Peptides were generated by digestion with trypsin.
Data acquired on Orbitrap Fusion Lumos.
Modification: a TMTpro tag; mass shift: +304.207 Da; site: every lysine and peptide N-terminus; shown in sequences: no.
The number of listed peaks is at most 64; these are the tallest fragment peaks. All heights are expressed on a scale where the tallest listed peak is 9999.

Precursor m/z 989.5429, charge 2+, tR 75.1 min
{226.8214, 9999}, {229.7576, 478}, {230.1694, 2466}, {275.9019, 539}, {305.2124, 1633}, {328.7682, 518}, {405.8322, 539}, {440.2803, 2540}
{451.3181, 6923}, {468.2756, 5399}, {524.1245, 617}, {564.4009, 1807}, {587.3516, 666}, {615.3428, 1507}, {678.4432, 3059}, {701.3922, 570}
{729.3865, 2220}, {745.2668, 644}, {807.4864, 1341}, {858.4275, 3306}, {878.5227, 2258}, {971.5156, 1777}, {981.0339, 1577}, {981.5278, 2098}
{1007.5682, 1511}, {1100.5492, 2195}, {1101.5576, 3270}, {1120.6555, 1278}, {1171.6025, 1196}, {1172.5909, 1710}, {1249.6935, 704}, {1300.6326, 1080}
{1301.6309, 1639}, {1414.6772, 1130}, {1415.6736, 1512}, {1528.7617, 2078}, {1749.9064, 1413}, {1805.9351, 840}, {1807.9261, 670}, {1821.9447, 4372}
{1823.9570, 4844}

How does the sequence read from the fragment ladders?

The precursor ion (m/z 989.5429, charge 2+) has a neutral mass of 1977.071 Da.

We read the y series from the C-terminus, starting from water plus a proton (19.018):
y1 451.3181: +432.3003 = K(+304.21)
y2 564.4009: +113.0828 = L/I
y3 678.4432: +114.0423 = N
y4 807.4864: +129.0432 = E
y5 878.5227: +71.0363 = A
y6 1007.5682: +129.0455 = E
y7 1120.6555: +113.0873 = L/I
y8 1249.6935: +129.0380 = E
Whole peptide (MH+) minus the last y ion: 728.39 = a gap, left open

b series | from N-terminus | start H+ (1.007):
b1 468.2756: +467.2683 = Y with the terminal +304.21
b2 615.3428: +147.0672 = F
b3 729.3865: +114.0437 = N
b4 858.4275: +129.0410 = E
b5 971.5156: +113.0881 = L/I
b6 1100.5492: +129.0336 = E
b8 1300.6326: +200.0834 = a gap (could be A + E, in either order)
b9 1414.6772: +114.0446 = N
Step from the last b ion to MH+ less water: 545.39 = a gap (could be K(+304.21) + L/I, in either order)

Answer: the peptide is YFNELEAENIK, with calculated mass 1977.070 Da. These steps cannot tell L from I.

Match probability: 99%
Assigned peaks: 305.2124 -> intact tag | 440.2803 -> a1 | 451.3181 -> y1 | 468.2756 -> b1 | 564.4009 -> y2 | 587.3516 -> a2 | 615.3428 -> b2 | 678.4432 -> y3 | 701.3922 -> a3 | 729.3865 -> b3 | 807.4864 -> y4 | 858.4275 -> b4 | 878.5227 -> y5 | 971.5156 -> b5 | 981.0339 -> p-NH3(2+) | 981.5278 -> p-NH3(2+)+i | 1007.5682 -> y6 | 1100.5492 -> b6 | 1120.6555 -> y7 | 1249.6935 -> y8 | 1300.6326 -> b8 | 1301.6309 -> b8+i | 1414.6772 -> b9 | 1415.6736 -> b9+i